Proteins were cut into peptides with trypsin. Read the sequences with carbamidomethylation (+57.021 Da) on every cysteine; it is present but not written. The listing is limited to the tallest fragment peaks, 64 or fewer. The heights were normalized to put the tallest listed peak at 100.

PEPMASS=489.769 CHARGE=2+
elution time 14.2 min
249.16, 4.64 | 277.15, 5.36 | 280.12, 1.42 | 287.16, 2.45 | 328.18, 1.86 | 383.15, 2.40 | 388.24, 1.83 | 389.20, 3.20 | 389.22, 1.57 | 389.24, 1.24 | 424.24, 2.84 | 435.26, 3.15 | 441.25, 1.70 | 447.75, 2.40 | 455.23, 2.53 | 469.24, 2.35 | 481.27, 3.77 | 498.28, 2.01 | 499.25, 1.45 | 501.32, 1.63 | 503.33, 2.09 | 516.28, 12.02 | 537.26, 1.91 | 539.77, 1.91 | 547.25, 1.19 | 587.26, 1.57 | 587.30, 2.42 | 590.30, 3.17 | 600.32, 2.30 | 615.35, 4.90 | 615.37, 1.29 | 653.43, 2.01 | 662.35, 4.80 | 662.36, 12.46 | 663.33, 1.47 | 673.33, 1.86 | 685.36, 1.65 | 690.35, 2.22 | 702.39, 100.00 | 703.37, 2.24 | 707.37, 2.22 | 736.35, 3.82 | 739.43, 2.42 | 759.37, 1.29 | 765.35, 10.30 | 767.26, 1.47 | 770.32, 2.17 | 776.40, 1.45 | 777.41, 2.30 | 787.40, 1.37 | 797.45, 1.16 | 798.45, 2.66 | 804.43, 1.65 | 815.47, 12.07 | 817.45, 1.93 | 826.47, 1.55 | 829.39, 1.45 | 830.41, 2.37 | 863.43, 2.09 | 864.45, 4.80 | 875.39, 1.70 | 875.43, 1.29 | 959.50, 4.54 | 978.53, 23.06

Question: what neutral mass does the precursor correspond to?
From (m/z − 1.00728) × 2 we get 977.523 Da.

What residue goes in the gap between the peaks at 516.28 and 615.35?
The observed gap, 99.07, agrees with the residue mass of valine (V), 99.07.

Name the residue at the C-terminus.
Arginine, i.e. R.

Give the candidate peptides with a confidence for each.
YLSVQNVR
Match confidence: secure

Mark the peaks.
516.28: y4
615.35: y5
702.39: y6
815.47: y7
277.15: b2
804.43: b7
498.28: y4-H2O
499.25: y4-NH3
685.36: y6-NH3
797.45: y7-H2O
798.45: y7-NH3
787.40: b7-NH3
249.16: a2